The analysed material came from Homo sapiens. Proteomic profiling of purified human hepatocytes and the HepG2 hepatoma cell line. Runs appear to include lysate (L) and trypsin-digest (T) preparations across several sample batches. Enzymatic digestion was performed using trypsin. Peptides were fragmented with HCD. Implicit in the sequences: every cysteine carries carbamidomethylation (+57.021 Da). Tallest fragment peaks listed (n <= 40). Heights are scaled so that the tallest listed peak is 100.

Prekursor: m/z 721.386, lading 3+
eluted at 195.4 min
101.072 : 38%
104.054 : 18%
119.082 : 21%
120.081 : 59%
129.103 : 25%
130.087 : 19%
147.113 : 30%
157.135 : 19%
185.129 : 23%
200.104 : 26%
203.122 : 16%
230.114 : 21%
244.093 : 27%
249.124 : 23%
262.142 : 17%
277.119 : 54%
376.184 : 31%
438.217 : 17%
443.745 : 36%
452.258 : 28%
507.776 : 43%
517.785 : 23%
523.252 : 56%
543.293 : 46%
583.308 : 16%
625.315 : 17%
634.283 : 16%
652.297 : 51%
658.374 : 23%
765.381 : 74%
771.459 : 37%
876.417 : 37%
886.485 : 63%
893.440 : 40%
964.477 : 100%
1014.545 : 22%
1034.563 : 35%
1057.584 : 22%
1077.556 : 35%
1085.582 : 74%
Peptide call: LIRGMSIDQALAQLEFNDK
Assignment confidence: high
Not ruled out: nothing close
Modified residues: none | Explained intensity: 87% | Cleavages seen: 13 of 18 | Taxon: Homo sapiens | Precursor neutral mass: 2161.136 Da | Stretches of unproven order: L1-S6
Assignments: 964.477: y8, 765.381: y6, 1085.582: b10, 886.485: b8, 120.081: imm F, 523.252: y4, 277.119: internal-EF, 652.297: y5, 543.293: b10(2+), 507.776: b9(2+), 893.440: y7, 101.072: imm Q, 771.459: b7, 876.417: y7-NH3, 443.745: b8(2+), 1077.556: y9, 376.184: y3, 147.113: y1, 244.093: internal-DQ, 200.104: internal-QA, 129.103: y1-H2O, 658.374: b6, 249.124: internal-EF-CO, 185.129: internal-AL, 1057.584: a10, 1014.545: b9, 157.135: internal-AL-CO, 130.087: y1-NH3, 104.054: imm M, 262.142: y2, 438.217: y7-H2O(2+), 634.283: y5-H2O